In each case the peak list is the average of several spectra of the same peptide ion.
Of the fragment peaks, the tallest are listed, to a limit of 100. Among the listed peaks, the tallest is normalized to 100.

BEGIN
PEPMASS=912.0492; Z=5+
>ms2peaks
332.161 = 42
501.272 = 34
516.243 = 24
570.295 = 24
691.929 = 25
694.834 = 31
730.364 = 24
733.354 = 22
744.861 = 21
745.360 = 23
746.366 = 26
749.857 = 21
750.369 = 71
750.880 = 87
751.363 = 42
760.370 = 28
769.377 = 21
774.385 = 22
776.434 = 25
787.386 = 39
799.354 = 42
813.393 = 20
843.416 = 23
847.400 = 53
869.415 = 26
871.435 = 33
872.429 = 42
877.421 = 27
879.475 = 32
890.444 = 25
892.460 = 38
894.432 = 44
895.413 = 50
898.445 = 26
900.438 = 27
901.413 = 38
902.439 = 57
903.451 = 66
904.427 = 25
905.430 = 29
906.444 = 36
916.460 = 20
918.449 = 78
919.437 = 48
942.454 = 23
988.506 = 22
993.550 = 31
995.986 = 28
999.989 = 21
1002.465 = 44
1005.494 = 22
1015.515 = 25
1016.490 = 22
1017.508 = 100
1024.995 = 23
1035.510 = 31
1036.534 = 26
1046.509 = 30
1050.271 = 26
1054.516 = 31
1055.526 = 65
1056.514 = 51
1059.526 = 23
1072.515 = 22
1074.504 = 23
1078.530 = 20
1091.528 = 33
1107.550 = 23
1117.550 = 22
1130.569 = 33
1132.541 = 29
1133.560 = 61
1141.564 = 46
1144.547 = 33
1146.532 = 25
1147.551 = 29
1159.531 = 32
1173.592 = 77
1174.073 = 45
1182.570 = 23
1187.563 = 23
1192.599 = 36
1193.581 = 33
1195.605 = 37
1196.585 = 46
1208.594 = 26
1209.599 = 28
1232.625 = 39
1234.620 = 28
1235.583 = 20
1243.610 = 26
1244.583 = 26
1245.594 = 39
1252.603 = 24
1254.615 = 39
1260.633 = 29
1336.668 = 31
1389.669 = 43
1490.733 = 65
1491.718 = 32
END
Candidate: ANSSTTTAAEPLKMSYVEGLLSSN[Deamidated]QKDVLMEEIVANYHANTK (0.65); alternatively AN[Deamidated]SSTTTAAEPLKMSYVEGLLSSNQKDVLMEEIVANYHANTK (0.25)
Protein match: Phosphate acetyltransferase (pta, P0A9M8) | Residues: 59-100
What each peak is for the first candidate: 570.295 [y5+]; 694.834 [y12++]; 733.354 [y6+]; 751.363 [y13-H2O++]; 760.370 [y13++]; 787.386 [b9-H2O+]; 847.400 [y7+]; 892.460 [y24+++]; 900.438 [y8-H2O+]; 901.413 [y8-NH3+]; 918.449 [y8+]; 919.437 [y8+ 13C]; 942.454 [b27+++]; 1017.508 [y9+]; 1074.504 [b21-NH3++]; 1117.550 [b22-H2O++]; 1130.569 [y10+]; 1144.547 [b12+]; 1187.563 [y21-H2O++]; 1196.585 [y21++]; 1244.583 [y22-NH3++]; 1254.615 [b13-H2O+]; 1490.733 [b15+]; 1491.718 [b15+ 13C]

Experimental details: Origin (species): Escherichia coli. Peptide fragmentation: HCD.